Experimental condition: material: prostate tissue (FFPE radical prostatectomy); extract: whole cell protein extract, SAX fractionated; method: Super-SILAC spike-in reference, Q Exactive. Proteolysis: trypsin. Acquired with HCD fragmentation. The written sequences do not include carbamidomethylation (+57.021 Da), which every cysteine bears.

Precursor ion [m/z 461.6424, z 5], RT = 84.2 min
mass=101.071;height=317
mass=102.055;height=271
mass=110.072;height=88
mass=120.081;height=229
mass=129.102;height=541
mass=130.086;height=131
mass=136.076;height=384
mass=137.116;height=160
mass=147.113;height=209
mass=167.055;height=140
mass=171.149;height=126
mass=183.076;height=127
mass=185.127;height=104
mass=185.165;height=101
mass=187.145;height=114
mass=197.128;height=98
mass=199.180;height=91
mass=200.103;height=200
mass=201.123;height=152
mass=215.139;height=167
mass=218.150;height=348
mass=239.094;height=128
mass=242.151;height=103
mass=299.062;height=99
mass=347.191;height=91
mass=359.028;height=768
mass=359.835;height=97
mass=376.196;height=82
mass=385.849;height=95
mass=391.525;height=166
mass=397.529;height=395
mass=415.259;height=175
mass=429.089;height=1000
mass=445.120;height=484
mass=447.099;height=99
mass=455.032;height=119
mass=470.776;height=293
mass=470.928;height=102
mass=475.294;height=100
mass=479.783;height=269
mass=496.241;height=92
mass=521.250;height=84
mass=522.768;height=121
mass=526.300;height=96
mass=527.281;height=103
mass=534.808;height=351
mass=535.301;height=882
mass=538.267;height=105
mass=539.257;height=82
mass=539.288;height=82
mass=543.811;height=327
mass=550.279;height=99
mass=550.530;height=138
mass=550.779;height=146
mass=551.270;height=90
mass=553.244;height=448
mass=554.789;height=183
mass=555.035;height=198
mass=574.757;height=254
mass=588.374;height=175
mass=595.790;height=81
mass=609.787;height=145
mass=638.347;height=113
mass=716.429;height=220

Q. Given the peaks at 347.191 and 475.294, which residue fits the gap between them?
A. Taking the difference yields 128.103, in agreement with lysine (K), residue mass 128.095.

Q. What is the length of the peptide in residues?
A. 19 residues in total.

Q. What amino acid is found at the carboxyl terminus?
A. Residue: lysine (K).

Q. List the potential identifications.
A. {"AQKDEEKM(ox)EIQEIQLKEAK": "99%"}

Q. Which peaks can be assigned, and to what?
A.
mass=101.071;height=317 immonium Q
mass=102.055;height=271 immonium E
mass=110.072;height=88 n/a
mass=120.081;height=229 n/a
mass=129.102;height=541 y1-H2O
mass=130.086;height=131 y1-NH3
mass=136.076;height=384 n/a
mass=137.116;height=160 n/a
mass=147.113;height=209 y1
mass=167.055;height=140 n/a
mass=171.149;height=126 n/a
mass=183.076;height=127 b2-NH3
mass=185.127;height=104 n/a
mass=185.165;height=101 n/a
mass=187.145;height=114 n/a
mass=197.128;height=98 n/a
mass=199.180;height=91 n/a
mass=200.103;height=200 b2
mass=201.123;height=152 y2-NH3
mass=215.139;height=167 n/a
mass=218.150;height=348 y2
mass=239.094;height=128 n/a
mass=242.151;height=103 n/a
mass=299.062;height=99 n/a
mass=347.191;height=91 y3
mass=359.028;height=768 n/a
mass=359.835;height=97 n/a
mass=376.196;height=82 n/a
mass=385.849;height=95 n/a
mass=391.525;height=166 n/a
mass=397.529;height=395 n/a
mass=415.259;height=175 y7++
mass=429.089;height=1000 n/a
mass=445.120;height=484 n/a
mass=447.099;height=99 n/a
mass=455.032;height=119 n/a
mass=470.776;height=293 y8-H2O++
mass=470.928;height=102 n/a
mass=475.294;height=100 y4
mass=479.783;height=269 y8++
mass=496.241;height=92 n/a
mass=521.250;height=84 n/a
mass=522.768;height=121 n/a
mass=526.300;height=96 n/a
mass=527.281;height=103 n/a
mass=534.808;height=351 y9-H2O++
mass=535.301;height=882 y13+++
mass=538.267;height=105 n/a
mass=539.257;height=82 n/a
mass=539.288;height=82 n/a
mass=543.811;height=327 y9++
mass=550.279;height=99 n/a
mass=550.530;height=138 n/a
mass=550.779;height=146 n/a
mass=551.270;height=90 n/a
mass=553.244;height=448 b9++
mass=554.789;height=183 n/a
mass=555.035;height=198 n/a
mass=574.757;height=254 n/a
mass=588.374;height=175 y5
mass=595.790;height=81 n/a
mass=609.787;height=145 b10++
mass=638.347;height=113 n/a
mass=716.429;height=220 y6

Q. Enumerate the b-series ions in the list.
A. b2, b9 and b10.

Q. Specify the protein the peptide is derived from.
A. Tropomyosin alpha-1 chain (TPM1, P09493), residues 134 to 152.

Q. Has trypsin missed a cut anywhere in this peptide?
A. Number missed: 3, directly after K3, K7 and K16.